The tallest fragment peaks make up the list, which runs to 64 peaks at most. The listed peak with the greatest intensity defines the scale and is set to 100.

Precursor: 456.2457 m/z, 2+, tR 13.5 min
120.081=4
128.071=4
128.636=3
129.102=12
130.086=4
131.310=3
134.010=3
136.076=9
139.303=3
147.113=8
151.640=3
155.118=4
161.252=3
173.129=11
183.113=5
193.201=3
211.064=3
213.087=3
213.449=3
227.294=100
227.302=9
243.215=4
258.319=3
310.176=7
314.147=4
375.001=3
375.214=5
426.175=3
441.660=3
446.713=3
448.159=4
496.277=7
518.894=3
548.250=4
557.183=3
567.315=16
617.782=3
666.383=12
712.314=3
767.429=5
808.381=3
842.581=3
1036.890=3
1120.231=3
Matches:
  GSTVASVYK (high)
Mods: none
Calculated monoisotopic mass: 910.4760 Da
Precursor error: +0.9 ppm
Bonds covered: 6 of 8
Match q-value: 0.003
Precursor neutral mass: 910.477 Da
Order taken from the database: G1-S2, S6-V7
Assignments: y1 at 147.113; y2 at 310.176; y4 at 496.277; y5 at 567.315; y6 at 666.383; y7 at 767.429; y1-H2O at 129.102; y1-NH3 at 130.086; y7-H2O++ at 375.214; imm Y at 136.076

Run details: organism=Homo sapiens. Enzyme used for proteolysis: trypsin. Instrument and fragmentation method: Orbitrap Exploris 480, HCD.